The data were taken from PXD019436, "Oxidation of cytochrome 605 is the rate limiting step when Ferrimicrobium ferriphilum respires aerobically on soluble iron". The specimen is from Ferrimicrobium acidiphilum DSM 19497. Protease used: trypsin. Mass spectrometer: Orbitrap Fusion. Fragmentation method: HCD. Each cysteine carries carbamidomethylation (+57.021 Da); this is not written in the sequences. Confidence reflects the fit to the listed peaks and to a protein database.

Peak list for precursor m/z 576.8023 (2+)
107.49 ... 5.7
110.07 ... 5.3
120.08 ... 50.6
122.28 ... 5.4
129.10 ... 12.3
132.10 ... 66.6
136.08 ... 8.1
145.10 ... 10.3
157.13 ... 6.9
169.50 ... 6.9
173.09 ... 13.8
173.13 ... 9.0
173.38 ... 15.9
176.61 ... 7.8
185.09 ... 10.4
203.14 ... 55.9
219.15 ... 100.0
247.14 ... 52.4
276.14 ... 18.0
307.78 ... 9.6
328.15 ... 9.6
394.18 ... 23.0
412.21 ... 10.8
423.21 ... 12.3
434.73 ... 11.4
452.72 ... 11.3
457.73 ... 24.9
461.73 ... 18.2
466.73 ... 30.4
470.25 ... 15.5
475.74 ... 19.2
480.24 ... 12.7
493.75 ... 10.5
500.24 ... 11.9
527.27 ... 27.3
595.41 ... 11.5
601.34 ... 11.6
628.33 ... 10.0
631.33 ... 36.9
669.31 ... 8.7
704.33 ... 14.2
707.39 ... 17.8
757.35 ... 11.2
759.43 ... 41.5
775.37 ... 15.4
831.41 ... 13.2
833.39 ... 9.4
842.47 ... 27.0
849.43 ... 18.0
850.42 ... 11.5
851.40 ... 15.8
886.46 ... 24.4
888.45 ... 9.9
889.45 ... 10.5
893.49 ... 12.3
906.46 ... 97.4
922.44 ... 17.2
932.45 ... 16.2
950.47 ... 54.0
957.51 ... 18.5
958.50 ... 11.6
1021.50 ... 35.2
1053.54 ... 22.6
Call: VFM[Oxidation]KPETTAL
Probability correct: 99%
Modifications: oxidation on M3 | Elemental formula: C52H85N11O16S | Monoisotopic mass: 1151.5896 Da | Error: +0.3 ppm | Matched intensity: 66% | Backbone bonds with an ion: 6 of 9 | Protein match: Cyclic pyranopterin monophosphate synthase (moaC, A0A0D8FXC7) | Residues: 36-45 | Termini: one end was not made by the enzyme
Fragment annotation: y1 132.10, y2 203.14, y6 631.33, y7 759.43, y8 906.46, y9 1053.54, y9^2+ 527.27, b2 247.14, b3 394.18, b8 950.47, b8^2+ 475.74, b9 1021.50, y8-CH4SO 842.47, y8-H2O 888.45, b7-H2O 831.41, b8-H2O 932.45, b8-H2O^2+ 466.73, b9-CH4SO 957.51, a2 219.15, internal TA-CO 145.10, internal TA 173.09, internal M[Oxidation]K 276.14, internal FM[Oxidation]K 423.21, internal PETTA 500.24, immonium F 120.08, y8-H2O 13C 889.45